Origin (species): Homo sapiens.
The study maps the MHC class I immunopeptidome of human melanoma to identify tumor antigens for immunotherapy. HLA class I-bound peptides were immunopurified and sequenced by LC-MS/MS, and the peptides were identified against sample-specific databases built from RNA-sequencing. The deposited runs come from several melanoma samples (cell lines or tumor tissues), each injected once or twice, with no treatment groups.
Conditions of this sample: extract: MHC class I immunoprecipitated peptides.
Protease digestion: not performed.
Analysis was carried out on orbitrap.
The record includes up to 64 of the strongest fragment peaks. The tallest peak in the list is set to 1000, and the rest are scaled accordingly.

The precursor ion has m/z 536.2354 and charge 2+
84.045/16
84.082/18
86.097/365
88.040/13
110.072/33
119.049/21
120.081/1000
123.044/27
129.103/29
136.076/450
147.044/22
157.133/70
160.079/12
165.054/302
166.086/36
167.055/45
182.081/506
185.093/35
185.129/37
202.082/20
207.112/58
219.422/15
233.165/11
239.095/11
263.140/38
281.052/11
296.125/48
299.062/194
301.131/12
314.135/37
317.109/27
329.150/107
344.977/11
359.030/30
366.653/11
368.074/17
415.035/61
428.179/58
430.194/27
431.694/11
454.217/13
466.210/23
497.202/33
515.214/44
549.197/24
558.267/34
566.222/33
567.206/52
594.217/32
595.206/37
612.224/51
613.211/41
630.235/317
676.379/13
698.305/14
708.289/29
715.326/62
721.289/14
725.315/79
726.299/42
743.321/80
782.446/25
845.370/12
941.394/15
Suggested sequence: PSENSDLFY
How sure: 0.99
Runners-up: none
PTMs: none | Formula: C48H66N10O18 | Monoisotopic mass: 1070.4557 Da | Precursor error: +0.6 ppm | Intensity explained: 70% | Cleavages seen: 7 of 8 | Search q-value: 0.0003 | Taxon: Homo sapiens | Order not shown by the fragments: P1-S2
Marked peaks: 84.045 -> imm E-H2O, 86.097 -> imm L/I, 88.040 -> imm D, 120.081 -> imm F, 136.076 -> imm Y, 182.081 -> y1, 185.093 -> b2, 202.082 -> int. NS, 296.125 -> b3-H2O, 314.135 -> b3, 317.109 -> int. NSD, 329.150 -> y2, 428.179 -> b4, 430.194 -> int. NSDL, 497.202 -> b5-H2O, 515.214 -> b5, 612.224 -> b6-H2O, 613.211 -> b6-NH3, 630.235 -> b6, 715.326 -> a7, 725.315 -> b7-H2O, 726.299 -> b7-NH3, 743.321 -> b7